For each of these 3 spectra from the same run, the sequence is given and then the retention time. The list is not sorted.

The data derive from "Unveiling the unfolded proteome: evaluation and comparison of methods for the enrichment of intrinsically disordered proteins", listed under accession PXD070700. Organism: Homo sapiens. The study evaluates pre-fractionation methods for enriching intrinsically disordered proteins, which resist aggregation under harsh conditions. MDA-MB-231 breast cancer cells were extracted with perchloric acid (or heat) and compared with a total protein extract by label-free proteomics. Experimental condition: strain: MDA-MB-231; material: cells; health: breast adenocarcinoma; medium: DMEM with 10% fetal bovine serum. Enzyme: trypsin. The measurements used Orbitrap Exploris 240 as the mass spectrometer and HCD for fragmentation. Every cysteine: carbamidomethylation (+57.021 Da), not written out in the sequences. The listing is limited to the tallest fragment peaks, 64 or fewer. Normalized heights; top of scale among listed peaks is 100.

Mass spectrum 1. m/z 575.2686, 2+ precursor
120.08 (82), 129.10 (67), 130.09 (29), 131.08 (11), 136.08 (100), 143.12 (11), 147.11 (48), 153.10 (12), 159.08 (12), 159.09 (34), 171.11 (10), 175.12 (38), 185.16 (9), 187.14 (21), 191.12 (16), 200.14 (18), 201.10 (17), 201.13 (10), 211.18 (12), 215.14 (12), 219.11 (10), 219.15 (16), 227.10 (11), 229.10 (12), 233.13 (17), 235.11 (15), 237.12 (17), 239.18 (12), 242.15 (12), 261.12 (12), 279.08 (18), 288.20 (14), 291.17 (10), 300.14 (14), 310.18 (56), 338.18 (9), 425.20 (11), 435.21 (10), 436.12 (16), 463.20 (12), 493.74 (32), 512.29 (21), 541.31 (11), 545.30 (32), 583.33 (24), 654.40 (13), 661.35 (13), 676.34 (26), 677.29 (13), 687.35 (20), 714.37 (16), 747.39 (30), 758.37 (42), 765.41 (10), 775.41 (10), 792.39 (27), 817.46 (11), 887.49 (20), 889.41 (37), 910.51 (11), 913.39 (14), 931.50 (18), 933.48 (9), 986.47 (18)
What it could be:
  YPMAYVDYK	0.99
Explained peaks: y1-H2O 129.10, y1-NH3 130.09, imm(Y) 136.08, y1 147.11, a2 233.13, b2 261.12, internal-PMA 300.14, y2 310.18, y3 425.20, a4 435.21, b4 463.20, y8++ 493.74, internal-PMAYVD 677.29, y6 758.37, y7 889.41, y8 986.47
Elution time: 30.4 minutes

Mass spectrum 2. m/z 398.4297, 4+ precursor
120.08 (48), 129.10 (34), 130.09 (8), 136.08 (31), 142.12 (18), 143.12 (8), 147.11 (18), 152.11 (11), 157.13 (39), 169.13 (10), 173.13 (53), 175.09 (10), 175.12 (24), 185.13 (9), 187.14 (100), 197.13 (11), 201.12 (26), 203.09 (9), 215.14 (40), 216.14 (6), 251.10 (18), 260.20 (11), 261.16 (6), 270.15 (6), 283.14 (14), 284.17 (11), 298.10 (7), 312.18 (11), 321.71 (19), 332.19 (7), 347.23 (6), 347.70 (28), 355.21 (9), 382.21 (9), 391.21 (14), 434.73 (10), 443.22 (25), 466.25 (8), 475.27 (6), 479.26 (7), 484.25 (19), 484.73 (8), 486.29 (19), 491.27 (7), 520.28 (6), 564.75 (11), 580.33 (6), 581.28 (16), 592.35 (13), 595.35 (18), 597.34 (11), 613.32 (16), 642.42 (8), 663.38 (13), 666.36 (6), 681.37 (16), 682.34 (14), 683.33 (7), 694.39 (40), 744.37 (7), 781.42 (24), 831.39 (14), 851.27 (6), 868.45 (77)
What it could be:
  ALDYCHSMGIMHR	0.99
Explained peaks: imm(Y) 136.08, a2 157.13, y1 175.12, b2 185.13, y2 312.18, y3 443.22, y8++ 484.73, y9++ 564.75, y5 613.32, y6 744.37, y7 831.39
Another precursor seems to contribute: LTISSPLEAHK, charge 3, m/z 399.23; its peaks: y1 147.11, b2 215.14, y2 284.17, y3 355.21, y4 484.25, y5 597.34, y6 694.39, y7 781.42, y8 868.45
Elution time: 26.0 minutes

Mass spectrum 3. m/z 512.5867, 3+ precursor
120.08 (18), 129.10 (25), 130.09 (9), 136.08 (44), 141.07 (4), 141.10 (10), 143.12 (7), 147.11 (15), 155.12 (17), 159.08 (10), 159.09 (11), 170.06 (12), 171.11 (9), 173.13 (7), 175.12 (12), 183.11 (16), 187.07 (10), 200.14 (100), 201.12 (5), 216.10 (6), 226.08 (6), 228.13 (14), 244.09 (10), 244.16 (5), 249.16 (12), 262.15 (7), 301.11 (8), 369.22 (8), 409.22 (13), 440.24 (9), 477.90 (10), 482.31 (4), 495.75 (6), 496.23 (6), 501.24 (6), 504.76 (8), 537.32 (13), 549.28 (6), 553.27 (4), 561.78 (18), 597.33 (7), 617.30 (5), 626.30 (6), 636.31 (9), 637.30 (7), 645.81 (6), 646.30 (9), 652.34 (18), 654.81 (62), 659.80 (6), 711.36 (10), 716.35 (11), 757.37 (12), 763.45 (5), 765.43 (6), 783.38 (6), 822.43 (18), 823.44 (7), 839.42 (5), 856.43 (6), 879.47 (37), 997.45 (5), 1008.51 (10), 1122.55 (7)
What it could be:
  NIGENEGGIDKFSR	0.99
Explained peaks: imm(F) 120.08, internal-IG-CO 143.12, internal-GE-CO 159.08, internal-IG 171.11, y1 175.12, internal-GE 187.07, a2 200.14, internal-EN-CO 216.10, internal-EN-H2O 226.08, b2 228.13, internal-EN 244.09, y2 262.15, internal-GEN 301.11, y3 409.22, y8++ 440.24, y9-H2O++ 495.75, y9++ 504.76, y4 537.32, y10-NH3++ 553.27, y10++ 561.78, y11-H2O++ 617.30, y11++ 626.30, y12-H2O++ 645.81, y12-NH3++ 646.30, y5 652.34, y12++ 654.81, y6 765.43, y8 879.47, y9 1008.51, y10 1122.55
Elution time: 22.3 minutes